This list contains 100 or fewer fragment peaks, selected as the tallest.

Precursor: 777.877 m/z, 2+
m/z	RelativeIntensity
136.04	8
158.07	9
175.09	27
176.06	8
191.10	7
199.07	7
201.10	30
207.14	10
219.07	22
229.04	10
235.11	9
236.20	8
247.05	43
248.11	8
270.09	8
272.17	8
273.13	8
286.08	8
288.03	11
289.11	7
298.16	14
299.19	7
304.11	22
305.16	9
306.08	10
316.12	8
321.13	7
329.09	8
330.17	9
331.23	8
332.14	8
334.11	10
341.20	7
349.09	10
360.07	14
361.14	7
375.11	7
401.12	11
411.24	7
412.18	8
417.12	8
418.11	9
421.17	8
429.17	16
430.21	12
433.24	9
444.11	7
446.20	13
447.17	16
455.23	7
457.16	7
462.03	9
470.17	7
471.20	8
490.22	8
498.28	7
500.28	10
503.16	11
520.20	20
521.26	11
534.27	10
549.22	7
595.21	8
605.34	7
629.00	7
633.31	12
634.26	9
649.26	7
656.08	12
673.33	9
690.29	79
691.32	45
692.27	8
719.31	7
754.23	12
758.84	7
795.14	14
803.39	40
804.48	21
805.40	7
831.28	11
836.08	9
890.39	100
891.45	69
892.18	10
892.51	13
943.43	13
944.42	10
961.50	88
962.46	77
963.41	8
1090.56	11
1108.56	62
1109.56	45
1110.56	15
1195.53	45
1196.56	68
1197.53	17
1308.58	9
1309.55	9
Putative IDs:
* MDLSFASLGISEER 99%
Modified residues: none
Formula: C66H107N17O24S
Calculated monoisotopic mass: 1553.7396 Da
Explained intensity: 53%
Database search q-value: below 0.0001
Protein match: RNA helicase (Tery_3732, Q10Y86)
Taxon: Trichodesmium erythraeum
Precursor neutral mass: 1553.739 Da
Stretches of unproven order: M1-D2
Labelled peaks: 158.07 -> y1-NH3; 175.09 -> y1; 219.07 -> a2; 229.04 -> b2-H2O; 247.05 -> b2; 286.08 -> y2-H2O; 304.11 -> y2; 360.07 -> b3; 429.17 -> b4-H2O; 433.24 -> y3; 447.17 -> b4; 503.16 -> y4-NH3; 520.20 -> y4; 633.31 -> y5; 673.33 -> y6-NH3; 690.29 -> y6; 691.32 -> y6 isotope; 803.39 -> y7; 804.48 -> y7 isotope; 890.39 -> y8; 891.45 -> y8 isotope; 943.43 -> y9-H2O; 961.50 -> y9; 1090.56 -> y10-H2O; 1108.56 -> y10; 1109.56 -> y10 isotope; 1195.53 -> y11; 1308.58 -> y12; 1309.55 -> y12 isotope

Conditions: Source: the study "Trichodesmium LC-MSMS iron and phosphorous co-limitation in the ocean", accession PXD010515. The sample originates from Trichodesmium erythraeum IMS101. Experimental condition: strain: IMS101. Protein digestion was performed with trypsin. Measured on Orbitrap Fusion. Low-resolution MS/MS; allow 0.5 m/z on fragment masses.